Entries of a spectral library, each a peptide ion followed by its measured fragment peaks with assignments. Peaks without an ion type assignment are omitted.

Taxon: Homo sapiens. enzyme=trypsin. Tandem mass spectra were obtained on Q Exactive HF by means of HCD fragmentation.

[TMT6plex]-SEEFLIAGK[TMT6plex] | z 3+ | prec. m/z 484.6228
[120.081,90] (imm F);
[230.170,95] (whole tag);
[317.201,7] (b1);
[376.276,100] (y1);
[433.297,50] (y2);
[446.245,17] (b2);
[504.334,54] (y3);
[547.293,9] (a3);
[575.288,57] (b3);
[617.419,12] (y4);
[694.361,25] (a4);
[722.356,59] (b4);
[807.448,6] (a5);
[835.439,14] (b5)
Confidence in the match: 99%

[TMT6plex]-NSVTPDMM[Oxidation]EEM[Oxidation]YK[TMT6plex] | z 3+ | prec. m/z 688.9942
[136.076,7] (imm Y);
[185.092,9] (PD-28 internal);
[213.087,41] (PD internal);
[230.170,61] (whole tag);
[241.082,4] (EE-18 internal);
[249.091,2] (M[Oxidation]E-28 internal);
[259.075,9] (M[Oxidation]E-18 internal);
[259.092,5] (EE internal);
[277.085,8] (M[Oxidation]E internal);
[279.083,3] (MM[Oxidation] internal);
[314.135,5] (TPD internal);
[316.218,4] (a1);
[344.127,13] (PDM internal);
[344.213,18] (b1);
[376.276,57] (y1);
[388.117,5] (M[Oxidation]EE-18 internal);
[403.250,10] (a2);
[406.128,3] (M[Oxidation]EE internal);
[413.234,3] (b2-18);
[431.245,41] (b2);
[491.162,5] (PDMM[Oxidation] internal);
[502.319,18] (a3);
[512.303,8] (b3-18);
[530.314,56] (b3);
[539.339,50] (y2);
[603.366,10] (a4);
[613.351,13] (b4-18);
[620.205,3] (PDMM[Oxidation]E internal);
[622.376,37] (y3-64);
[631.361,81] (b4);
[686.374,8] (y3);
[751.419,21] (y4-64);
[815.417,3] (y4);
[825.430,3] (b6-18);
[843.441,100] (b6);
[880.461,16] (y5-64);
[944.460,3] (y5);
[946.486,4] (a7);
[974.481,18] (b7)
Confidence in the match: 98%

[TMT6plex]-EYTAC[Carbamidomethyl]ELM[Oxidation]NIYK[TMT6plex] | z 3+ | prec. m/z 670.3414
[133.043,13] (imm C(cam));
[136.076,30] (imm Y);
[230.170,100] (whole tag);
[331.218,4] (a1);
[359.212,14] (b1);
[376.275,61] (y1);
[522.276,15] (b2);
[539.339,72] (y2);
[595.329,4] (a3);
[605.313,7] (b3-18);
[623.324,27] (b3);
[652.423,9] (y3);
[666.366,6] (a4);
[676.350,6] (b4-18);
[694.361,41] (b4);
[744.375,4] (y10^2);
[766.467,10] (y4);
[826.396,10] (a5);
[849.503,5] (y5-64);
[854.391,22] (b5);
[955.437,9] (a6);
[983.434,38] (b6);
[1096.517,6] (b7)
Confidence in the match: 99%